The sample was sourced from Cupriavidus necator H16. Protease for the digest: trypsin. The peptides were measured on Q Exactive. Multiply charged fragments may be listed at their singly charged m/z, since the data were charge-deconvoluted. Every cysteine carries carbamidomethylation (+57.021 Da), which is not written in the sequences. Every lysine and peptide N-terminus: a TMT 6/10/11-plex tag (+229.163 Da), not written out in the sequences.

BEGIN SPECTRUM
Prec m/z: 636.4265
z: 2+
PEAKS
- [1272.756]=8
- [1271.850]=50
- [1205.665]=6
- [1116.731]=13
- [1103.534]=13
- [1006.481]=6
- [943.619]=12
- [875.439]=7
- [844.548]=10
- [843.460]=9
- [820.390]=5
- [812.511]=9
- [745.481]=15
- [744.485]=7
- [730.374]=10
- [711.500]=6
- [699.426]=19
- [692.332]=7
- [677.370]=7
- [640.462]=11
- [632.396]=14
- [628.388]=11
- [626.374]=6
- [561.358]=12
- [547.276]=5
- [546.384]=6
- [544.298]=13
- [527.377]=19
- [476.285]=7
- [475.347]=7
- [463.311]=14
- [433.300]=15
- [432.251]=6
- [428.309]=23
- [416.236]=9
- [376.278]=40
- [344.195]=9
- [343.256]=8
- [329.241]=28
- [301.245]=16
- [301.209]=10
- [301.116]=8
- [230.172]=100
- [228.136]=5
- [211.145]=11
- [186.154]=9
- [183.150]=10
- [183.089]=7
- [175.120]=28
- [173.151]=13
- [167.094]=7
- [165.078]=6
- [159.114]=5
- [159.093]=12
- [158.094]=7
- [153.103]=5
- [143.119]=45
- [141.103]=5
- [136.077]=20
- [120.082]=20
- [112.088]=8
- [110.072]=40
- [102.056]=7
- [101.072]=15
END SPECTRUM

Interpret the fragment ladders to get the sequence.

The neutral mass calculated from the precursor m/z 636.4265 and charge 2+ is 1270.838 Da.

For the y series, read from the C-terminus and start from water plus a proton (19.018):
y1 376.278: +357.260 = K(+229.16)
y2 433.300: +57.022 = G
y 561.358: +128.058 = a gap consistent with Q, or A + G
y 632.396: +71.038 = A
y 745.481: +113.085 = L/I
y 844.548: +99.067 = V
y 943.619: +99.071 = V
Mass difference, last y ion to MH+: 328.23 = V with the terminal +229.16

b ladder, read from the N-terminal end, beginning with a proton (1.007):
b1 329.241: +328.234 = V with the terminal +229.16
b2 428.309: +99.068 = V
b3 527.377: +99.068 = V
b4 640.462: +113.085 = L/I
b5 711.500: +71.038 = A

These singly charged ions give only part of the sequence: VVVLA(128.058 Da)GK. Read L as L or I.

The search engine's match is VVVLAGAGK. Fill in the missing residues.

The gap of 128.058 is GA, calculated 128.059.
The whole peptide comes to 1270.838 Da, against 1270.838 measured.

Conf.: almost certain
Explained peaks: 376.28 -> y1, 433.30 -> y2, 561.36 -> y4, 632.40 -> y5, 745.48 -> y6, 844.55 -> y7, 943.62 -> y8, 329.24 -> b1, 428.31 -> b2, 527.38 -> b3, 640.46 -> b4, 711.50 -> b5, 301.25 -> a1, 1271.85 -> precursor, 230.17 -> tag ion